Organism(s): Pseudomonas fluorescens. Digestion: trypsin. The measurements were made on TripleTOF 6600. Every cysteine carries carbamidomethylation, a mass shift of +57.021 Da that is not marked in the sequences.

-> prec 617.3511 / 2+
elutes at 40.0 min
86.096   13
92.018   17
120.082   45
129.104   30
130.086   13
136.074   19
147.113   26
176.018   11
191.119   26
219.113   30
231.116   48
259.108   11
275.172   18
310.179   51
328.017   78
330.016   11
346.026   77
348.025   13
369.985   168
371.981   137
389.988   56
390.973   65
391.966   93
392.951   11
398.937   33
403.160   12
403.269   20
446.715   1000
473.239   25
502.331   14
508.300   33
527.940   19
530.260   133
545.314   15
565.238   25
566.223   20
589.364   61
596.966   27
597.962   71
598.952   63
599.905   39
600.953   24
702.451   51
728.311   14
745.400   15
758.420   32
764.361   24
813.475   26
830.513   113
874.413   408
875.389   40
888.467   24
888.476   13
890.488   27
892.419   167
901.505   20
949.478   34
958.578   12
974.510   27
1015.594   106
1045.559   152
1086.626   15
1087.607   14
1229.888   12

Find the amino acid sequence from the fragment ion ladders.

For the precursor at m/z 617.3511 in charge state 2+, the neutral mass is 1232.688 Da.

We read the y series from the C-terminus, starting from water plus a proton (19.018):
y1 147.113: +128.095 = K
y ion 275.172: +128.059 = a gap that fits Q, or A + G (order open)
y ion 403.269: +128.097 = K
y ion 502.331: +99.062 = V
y ion 589.364: +87.033 = S
y ion 702.451: +113.087 = L/I
y ion 830.513: +128.062 = Q
y ion 958.578: +128.065 = Q
y ion 1015.594: +57.016 = G
y ion 1086.626: +71.032 = A
From: last y ion; to: whole peptide (MH+); difference: 147.07 = F

b ladder from the N-terminus, baseline proton = 1.007:
b2 219.113: +218.106 = a gap that fits A + F (order open)
b ion 1087.607: +868.494 = an unread stretch
Last b ion to MH+ minus water: 128.08 = K

Together the steps give FAGQQLSVK<gap 128.059>K, with each open stretch written as its mass. I and L are not distinguished.

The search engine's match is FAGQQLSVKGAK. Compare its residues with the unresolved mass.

Gap 128.059 -> GA (128.059)
Total: 1232.688 Da calculated, 1232.688 Da from the precursor.

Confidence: 0.99
Fragment ions:
y1	147.113
y3	275.172
y4	403.269
y5	502.331
y6	589.364
y7	702.451
y8	830.513
y9	958.578
y10	1015.594
y10²⁺	508.300
y11	1086.626
b2	219.113
b11	1087.607
y1-H2O	129.104
y1-NH3	130.086
y8-NH3	813.475
a2	191.119
Imm-L/I	86.096
Imm-F	120.082